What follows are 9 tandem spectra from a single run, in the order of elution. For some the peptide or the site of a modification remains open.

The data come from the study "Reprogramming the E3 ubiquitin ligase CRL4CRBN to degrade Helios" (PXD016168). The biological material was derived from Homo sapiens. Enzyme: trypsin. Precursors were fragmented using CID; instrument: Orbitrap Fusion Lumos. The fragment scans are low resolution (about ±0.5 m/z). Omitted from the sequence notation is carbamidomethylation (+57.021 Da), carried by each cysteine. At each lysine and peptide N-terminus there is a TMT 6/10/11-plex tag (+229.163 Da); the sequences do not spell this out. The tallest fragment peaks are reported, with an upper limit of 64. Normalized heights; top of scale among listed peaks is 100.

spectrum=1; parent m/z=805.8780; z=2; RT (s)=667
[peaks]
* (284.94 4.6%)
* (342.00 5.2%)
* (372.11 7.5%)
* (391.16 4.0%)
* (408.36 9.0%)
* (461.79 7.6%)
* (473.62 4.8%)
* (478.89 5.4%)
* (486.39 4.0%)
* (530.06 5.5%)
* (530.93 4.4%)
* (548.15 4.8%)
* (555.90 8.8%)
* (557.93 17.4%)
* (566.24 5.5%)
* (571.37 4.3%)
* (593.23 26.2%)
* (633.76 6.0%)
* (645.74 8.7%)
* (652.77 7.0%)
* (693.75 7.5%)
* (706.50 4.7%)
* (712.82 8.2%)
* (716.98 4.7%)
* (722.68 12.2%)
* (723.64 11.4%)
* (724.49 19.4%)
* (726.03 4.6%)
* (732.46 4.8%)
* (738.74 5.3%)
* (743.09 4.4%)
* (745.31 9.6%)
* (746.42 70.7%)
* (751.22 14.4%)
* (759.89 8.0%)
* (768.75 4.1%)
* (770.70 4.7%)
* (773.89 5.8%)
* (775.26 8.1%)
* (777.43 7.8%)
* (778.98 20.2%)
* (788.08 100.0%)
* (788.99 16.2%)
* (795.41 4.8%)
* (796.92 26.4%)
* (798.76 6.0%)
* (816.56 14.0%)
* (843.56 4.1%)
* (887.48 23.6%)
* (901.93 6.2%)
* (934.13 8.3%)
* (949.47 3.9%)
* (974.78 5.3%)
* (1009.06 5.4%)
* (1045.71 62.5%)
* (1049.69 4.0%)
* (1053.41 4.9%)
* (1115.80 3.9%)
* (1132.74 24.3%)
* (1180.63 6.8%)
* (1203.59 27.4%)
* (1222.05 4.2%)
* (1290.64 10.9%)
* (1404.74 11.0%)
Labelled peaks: 408.36 [y4] | 566.24 [y6 +SA] | 724.49 [y8 +SA] | 795.41 [y9 +A] | 745.31 [b5] | 816.56 [b6 +A] | 887.48 [b7 +A] | 1045.71 [b9 +SA] | 1132.74 [b10 +S] | 1203.59 [b11 +A] | 1290.64 [b12 +S] | 1404.74 [b13 +N] | 391.16 [y4-NH3] | 706.50 [y8-H2O] | 777.43 [y9-H2O] | 796.92 [precursor-H2O^2]
Possible peptides:
- GQTNN(deam)AASASASNST (40%)
- GQTN(deam)NAASASASNST (40%)
- GQ(deam)TNNAASASASNST (15%)
These differ only in where the modification sits.
Observed mass: 1609.741 Da

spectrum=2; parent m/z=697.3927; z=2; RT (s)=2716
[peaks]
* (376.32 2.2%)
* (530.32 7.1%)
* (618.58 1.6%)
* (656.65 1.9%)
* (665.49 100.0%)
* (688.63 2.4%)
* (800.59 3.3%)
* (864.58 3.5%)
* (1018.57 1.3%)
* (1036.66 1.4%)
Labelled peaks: 376.32 [y1 +K] | 618.58 [y3 +LE] | 864.58 [y5 +M(ox)V] | 1036.66 [y7 +GD] | 530.32 [b3 +QGD] | 688.63 [precursor-H2O^2]
Possible peptides:
- QGDM(ox)VLEK (90%)
Calculated monoisotopic mass: 1392.7688 Da | Observed mass: 1392.771 Da

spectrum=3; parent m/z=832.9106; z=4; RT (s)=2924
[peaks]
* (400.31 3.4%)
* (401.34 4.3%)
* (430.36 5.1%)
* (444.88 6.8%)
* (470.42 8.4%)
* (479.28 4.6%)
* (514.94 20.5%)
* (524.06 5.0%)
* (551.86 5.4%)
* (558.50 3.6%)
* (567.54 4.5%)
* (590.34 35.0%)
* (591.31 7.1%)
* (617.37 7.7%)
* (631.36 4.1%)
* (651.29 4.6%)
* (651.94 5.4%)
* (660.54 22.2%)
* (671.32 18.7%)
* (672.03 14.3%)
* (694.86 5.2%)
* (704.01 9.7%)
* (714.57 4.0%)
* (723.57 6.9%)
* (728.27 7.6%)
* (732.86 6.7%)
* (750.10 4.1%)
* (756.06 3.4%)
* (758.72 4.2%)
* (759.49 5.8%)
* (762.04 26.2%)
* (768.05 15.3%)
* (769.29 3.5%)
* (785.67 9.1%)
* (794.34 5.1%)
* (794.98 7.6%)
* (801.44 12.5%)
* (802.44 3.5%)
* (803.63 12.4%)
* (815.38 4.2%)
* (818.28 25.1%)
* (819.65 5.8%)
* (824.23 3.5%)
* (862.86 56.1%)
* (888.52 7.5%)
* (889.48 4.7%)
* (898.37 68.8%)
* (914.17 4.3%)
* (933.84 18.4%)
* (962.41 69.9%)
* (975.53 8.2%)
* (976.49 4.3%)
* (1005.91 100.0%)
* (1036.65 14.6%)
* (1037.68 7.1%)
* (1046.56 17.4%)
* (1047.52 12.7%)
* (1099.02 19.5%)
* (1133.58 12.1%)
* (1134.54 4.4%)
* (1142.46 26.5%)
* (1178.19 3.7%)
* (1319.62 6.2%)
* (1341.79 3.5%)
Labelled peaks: 400.31 [y3 +PQR] | 470.42 [y8^2] | 1036.65 [y9 +P] | 1341.79 [y12 +PAH] | 862.86 [y16^2] | 898.37 [y17^2 +A] | 933.84 [y18^2 +A] | 962.41 [y19^2 +G] | 1005.91 [y20^2 +S] | 430.36 [b2 +EA] | 590.34 [b3 +C] | 1319.62 [b11] | 660.54 [b11^2] | 704.01 [b12^2 +S] | 768.05 [b14^2 +GA] | 803.63 [b15^2 +A] | 591.31 [b3 M+1] | 1037.68 [y9 M+1]
Possible peptides:
- EACPN(deam)SSASNASGAAAPTLPAHPSTLTHPQR (55%)
- EACPNSSASN(deam)ASGAAAPTLPAHPSTLTHPQR (30%)
These differ only in where the modification sits.
Observed mass: 3327.613 Da

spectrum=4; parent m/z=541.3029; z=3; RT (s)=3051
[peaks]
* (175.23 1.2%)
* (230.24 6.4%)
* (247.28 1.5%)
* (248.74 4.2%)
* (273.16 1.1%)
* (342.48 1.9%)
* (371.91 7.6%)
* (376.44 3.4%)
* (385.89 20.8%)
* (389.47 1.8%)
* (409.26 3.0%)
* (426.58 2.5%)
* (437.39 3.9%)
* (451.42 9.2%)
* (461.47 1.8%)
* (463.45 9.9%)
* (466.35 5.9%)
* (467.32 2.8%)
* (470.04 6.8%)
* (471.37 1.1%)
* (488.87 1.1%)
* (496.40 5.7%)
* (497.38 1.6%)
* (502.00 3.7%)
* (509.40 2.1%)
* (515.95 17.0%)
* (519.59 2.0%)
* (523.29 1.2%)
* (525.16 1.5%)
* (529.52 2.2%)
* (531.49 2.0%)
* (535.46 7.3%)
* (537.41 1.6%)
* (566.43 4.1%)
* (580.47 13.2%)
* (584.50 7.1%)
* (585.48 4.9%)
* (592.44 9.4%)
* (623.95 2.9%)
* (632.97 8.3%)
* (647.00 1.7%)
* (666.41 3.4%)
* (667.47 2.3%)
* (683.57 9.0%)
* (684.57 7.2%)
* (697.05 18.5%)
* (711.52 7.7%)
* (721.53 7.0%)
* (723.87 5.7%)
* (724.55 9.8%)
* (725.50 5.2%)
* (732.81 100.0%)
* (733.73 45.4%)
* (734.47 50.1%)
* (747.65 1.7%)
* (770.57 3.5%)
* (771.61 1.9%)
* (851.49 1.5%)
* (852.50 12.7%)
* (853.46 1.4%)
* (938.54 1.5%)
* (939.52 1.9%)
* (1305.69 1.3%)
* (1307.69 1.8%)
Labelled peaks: 409.26 [y3 +PHR] | 466.35 [y4 +G] | 666.41 [y6 +EA] | 852.50 [y8 +GQ(deam)] | 584.50 [b4] | 683.57 [b5 +V] | 770.57 [b6 +S] | 385.89 [b6^2] | 724.55 [b13^2] | 566.43 [b4-H2O] | 771.61 [b6 M+1] | 853.46 [y8 M+1]
Possible peptides:
- ALGLVSGQ(deam)EAGPHR (85%)
- ALGLVSGQEAGPHR picked at isotope +1 (10%)
The 1 Da shift has two readings: isotope or deamidation.
Calculated monoisotopic mass: 1620.8787 Da | Observed mass: 1620.887 Da

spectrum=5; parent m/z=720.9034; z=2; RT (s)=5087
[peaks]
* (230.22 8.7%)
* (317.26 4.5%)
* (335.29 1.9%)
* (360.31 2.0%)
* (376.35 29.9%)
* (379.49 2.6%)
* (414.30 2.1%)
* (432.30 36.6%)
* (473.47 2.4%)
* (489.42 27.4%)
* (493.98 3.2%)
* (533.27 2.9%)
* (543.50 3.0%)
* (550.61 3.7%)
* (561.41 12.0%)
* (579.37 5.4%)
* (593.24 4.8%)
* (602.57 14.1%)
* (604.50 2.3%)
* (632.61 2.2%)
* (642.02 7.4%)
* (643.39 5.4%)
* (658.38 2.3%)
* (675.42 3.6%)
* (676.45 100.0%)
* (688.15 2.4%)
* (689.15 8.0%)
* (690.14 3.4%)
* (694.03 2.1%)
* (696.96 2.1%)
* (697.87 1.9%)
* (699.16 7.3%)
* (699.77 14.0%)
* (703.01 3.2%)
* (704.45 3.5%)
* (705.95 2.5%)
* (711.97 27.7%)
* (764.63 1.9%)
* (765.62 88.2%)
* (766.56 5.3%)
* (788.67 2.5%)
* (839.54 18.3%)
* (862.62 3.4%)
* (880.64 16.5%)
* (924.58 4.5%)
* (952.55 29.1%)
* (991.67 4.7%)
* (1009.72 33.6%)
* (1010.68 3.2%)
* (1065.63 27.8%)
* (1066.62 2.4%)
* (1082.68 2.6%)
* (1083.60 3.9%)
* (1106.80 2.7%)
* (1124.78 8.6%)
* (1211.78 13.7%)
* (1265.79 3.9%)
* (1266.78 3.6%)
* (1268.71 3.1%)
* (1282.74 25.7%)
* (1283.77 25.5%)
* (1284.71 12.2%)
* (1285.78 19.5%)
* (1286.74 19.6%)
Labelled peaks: 376.35 [y1 +K] | 489.42 [y2 +L] | 602.57 [y3 +I] | 765.62 [y4 +Y] | 880.64 [y5 +D] | 1009.72 [y6 +Q(deam)] | 1124.78 [y7 +D] | 317.26 [b1 +S] | 432.30 [b2 +D] | 561.41 [b3 +Q(deam)] | 676.45 [b4 +D] | 839.54 [b5 +Y] | 952.55 [b6 +I] | 1065.63 [b7 +L] | 862.62 [y5-H2O] | 991.67 [y6-H2O] | 1106.80 [y7-H2O] | 414.30 [b2-H2O] | 543.50 [b3-H2O] | 658.38 [b4-H2O] | 924.58 [a6] | 711.97 [precursor-H2O^2] | 766.56 [y4 M+1] | 1010.68 [y6 M+1] | 1066.62 [b7 M+1]
Possible peptides:
- SDQ(deam)DYILK (99%)
Calculated monoisotopic mass: 1439.7914 Da | Observed mass: 1439.792 Da

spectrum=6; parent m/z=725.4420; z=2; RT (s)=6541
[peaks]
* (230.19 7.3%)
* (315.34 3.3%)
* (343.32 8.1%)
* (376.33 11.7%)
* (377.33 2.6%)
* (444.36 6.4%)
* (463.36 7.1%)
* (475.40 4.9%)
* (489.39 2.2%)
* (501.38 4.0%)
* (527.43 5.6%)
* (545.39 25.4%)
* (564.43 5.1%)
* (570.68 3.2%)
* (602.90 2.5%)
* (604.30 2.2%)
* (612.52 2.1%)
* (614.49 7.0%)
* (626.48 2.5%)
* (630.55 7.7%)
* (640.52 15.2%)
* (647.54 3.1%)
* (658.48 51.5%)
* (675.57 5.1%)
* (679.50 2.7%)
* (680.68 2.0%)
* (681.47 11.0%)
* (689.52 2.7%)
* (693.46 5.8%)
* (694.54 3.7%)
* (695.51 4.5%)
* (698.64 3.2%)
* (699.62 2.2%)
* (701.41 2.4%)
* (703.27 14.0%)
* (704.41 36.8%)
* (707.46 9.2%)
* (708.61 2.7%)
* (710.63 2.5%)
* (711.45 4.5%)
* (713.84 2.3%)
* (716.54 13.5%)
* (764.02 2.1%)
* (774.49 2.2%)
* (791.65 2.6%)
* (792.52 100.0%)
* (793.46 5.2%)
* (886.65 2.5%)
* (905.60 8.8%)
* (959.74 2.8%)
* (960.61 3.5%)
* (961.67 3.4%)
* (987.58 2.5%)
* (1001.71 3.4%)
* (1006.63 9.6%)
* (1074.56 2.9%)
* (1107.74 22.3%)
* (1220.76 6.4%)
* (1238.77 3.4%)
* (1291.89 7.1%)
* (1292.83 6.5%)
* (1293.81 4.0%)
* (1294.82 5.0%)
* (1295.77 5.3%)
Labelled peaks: 376.33 [y1 +K] | 463.36 [y2 +S] | 564.43 [y3 +T] | 695.51 [y4 +M] | 792.52 [y5 +P] | 905.60 [y6 +I] | 1006.63 [y7 +T] | 1107.74 [y8 +T] | 343.32 [b1 +I] | 444.36 [b2 +T] | 545.39 [b3 +T] | 658.48 [b4 +I] | 886.65 [b6 +PM] | 987.58 [b7 +T] | 1074.56 [b8 +S] | 774.49 [y5-H2O] | 527.43 [b3-H2O] | 640.52 [b4-H2O] | 315.34 [a1] | 716.54 [precursor-H2O^2] | 377.33 [y1 M+1] | 793.46 [y5 M+1]
Possible peptides:
- ITTIPMTSK (99%)
Calculated monoisotopic mass: 1448.8678 Da | Observed mass: 1448.869 Da

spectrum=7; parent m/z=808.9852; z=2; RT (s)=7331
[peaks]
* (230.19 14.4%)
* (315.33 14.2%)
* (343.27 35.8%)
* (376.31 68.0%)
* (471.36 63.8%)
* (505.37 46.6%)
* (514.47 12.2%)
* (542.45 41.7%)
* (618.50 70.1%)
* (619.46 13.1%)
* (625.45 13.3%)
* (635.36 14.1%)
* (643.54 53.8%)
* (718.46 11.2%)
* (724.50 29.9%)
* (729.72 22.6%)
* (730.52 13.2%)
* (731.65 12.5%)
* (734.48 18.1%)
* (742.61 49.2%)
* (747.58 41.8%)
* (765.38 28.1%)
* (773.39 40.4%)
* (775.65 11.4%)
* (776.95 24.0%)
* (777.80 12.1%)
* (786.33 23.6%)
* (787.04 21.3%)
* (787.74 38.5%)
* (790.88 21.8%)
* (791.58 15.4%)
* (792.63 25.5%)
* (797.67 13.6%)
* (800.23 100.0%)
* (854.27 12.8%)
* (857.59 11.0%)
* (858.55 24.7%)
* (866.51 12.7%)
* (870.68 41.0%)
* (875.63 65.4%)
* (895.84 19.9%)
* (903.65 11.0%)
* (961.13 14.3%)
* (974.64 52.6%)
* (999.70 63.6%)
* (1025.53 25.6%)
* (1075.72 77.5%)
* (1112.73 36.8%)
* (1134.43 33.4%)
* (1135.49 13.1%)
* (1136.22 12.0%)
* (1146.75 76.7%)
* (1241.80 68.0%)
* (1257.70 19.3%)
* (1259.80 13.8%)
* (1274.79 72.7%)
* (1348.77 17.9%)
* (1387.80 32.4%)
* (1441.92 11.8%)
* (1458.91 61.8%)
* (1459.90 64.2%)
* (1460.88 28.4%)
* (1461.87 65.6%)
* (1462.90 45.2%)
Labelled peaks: 376.31 [y1 +K] | 505.37 [y2 +Q(deam)] | 618.50 [y3 +L] | 747.58 [y4 +E] | 875.63 [y5 +Q] | 974.64 [y6 +V] | 1075.72 [y7 +T] | 1146.75 [y8 +A] | 1274.79 [y9 +Q] | 343.27 [b1 +L] | 471.36 [b2 +Q] | 542.45 [b3 +A] | 643.54 [b4 +T] | 742.61 [b5 +V] | 870.68 [b6 +Q] | 999.70 [b7 +E] | 1112.73 [b8 +L] | 1241.80 [b9 +Q(deam)] | 857.59 [y5-H2O] | 858.55 [y5-NH3] | 1257.70 [y9-NH3] | 625.45 [b4-H2O] | 724.50 [b5-H2O] | 315.33 [a1] | 514.47 [a3] | 800.23 [precursor-H2O^2] | 619.46 [y3 M+1]
Possible peptides:
- LQATVQELQ(deam)K (99%)
Calculated monoisotopic mass: 1615.9551 Da | Observed mass: 1615.956 Da

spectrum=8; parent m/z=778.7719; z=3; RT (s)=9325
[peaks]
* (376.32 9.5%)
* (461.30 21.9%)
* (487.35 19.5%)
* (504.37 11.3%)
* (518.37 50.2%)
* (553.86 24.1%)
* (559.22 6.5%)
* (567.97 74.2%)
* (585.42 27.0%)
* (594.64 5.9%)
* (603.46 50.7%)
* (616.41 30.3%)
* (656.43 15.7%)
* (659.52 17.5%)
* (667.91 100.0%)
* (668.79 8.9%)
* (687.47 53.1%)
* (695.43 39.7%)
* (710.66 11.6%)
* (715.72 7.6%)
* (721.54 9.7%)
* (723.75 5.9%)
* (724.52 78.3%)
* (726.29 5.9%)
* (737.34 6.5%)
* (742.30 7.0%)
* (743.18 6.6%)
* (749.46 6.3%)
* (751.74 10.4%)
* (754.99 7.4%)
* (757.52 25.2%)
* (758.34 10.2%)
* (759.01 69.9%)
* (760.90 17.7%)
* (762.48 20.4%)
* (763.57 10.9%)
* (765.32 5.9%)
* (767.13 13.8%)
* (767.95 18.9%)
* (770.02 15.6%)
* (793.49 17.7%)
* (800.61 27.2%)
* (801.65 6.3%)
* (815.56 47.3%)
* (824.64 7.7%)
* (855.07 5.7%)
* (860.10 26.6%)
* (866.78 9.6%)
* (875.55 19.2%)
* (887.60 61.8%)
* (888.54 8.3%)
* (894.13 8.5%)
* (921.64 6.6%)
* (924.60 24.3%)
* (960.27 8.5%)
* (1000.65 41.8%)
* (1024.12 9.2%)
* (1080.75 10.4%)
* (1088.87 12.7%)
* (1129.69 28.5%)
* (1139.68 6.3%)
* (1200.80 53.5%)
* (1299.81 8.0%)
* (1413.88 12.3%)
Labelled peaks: 487.35 [y4] | 616.41 [y5 +E] | 687.47 [y6 +A] | 800.61 [y7 +L] | 887.60 [y8 +S] | 1000.65 [y9 +L] | 1129.69 [y10 +Q(deam)] | 1200.80 [y11 +A] | 1299.81 [y12 +V] | 1413.88 [y13 +N] | 875.55 [y16^2 +AHQ] | 585.42 [b3 +ILE] | 656.43 [b4 +A] | 793.49 [b5 +H] | 921.64 [b6 +Q] | 461.30 [b6^2] | 518.37 [b7^2 +N] | 567.97 [b8^2 +V] | 603.46 [b9^2 +A] | 667.91 [b10^2 +Q(deam)] | 724.52 [b11^2 +L] | 767.95 [b12^2 +S] | 824.64 [b13^2 +L] | 860.10 [b14^2 +A] | 924.60 [b15^2 +E] | 960.27 [b16^2 +A] | 1024.12 [b17^2 +Q] | 1080.75 [b18^2 +L] | 762.48 [y14-H2O^2] | 594.64 [b9-H2O^2] | 715.72 [b11-H2O^2] | 759.01 [b12-H2O^2] | 815.56 [b13-H2O^2] | 801.65 [y7 M+1] | 888.54 [y8 M+1]
Possible peptides:
- ILEAHQNVAQ(deam)LSLAEAQLR (99%)
Calculated monoisotopic mass: 2333.2906 Da | Observed mass: 2333.294 Da

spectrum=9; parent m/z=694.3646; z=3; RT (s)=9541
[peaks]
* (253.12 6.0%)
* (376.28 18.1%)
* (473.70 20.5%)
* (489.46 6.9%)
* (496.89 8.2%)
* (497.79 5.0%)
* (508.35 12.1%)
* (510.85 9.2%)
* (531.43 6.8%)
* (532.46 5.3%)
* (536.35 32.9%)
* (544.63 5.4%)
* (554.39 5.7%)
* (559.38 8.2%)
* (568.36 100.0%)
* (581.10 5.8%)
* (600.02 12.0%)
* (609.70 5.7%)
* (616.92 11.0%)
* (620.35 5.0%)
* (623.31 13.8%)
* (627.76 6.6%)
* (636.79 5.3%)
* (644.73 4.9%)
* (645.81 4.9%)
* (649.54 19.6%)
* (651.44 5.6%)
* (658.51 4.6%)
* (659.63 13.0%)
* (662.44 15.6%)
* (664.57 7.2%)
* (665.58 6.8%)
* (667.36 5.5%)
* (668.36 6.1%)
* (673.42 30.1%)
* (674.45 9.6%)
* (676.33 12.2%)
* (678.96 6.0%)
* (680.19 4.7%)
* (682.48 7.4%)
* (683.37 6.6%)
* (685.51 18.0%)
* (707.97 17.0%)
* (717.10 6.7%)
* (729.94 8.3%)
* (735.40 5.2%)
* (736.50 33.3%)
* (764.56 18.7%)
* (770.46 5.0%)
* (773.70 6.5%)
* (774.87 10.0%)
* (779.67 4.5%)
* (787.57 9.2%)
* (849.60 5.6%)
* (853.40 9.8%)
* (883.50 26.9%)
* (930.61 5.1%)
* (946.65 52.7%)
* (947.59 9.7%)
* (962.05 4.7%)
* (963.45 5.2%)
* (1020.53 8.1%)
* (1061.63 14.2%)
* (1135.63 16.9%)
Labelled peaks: 376.28 [y1 +K] | 536.35 [y2 +C] | 649.54 [y3 +L] | 736.50 [y4 +S] | 849.60 [y5 +L] | 946.65 [y6 +P] | 473.70 [y6^2] | 1061.63 [y7 +D] | 531.43 [y7^2] | 600.02 [y8^2 +H] | 729.94 [y10^2 +FL] | 787.57 [y11^2 +D] | 508.35 [b2 +YN(deam)] | 623.31 [b3 +D] | 770.46 [b4 +F] | 883.50 [b5 +L] | 1020.53 [b6 +H] | 510.85 [b6^2] | 1135.63 [b7 +D] | 568.36 [b7^2] | 616.92 [b8^2 +P] | 673.42 [b9^2 +L] | 717.10 [b10^2 +S] | 773.70 [b11^2 +L] | 853.40 [b12^2 +C] | 559.38 [b7-H2O^2] | 707.97 [b10-H2O^2] | 764.56 [b11-H2O^2] | 947.59 [y6 M+1]
Possible peptides:
- YN(deam)DFLHDPLSLCK (98%)
Calculated monoisotopic mass: 2080.0705 Da | Observed mass: 2080.072 Da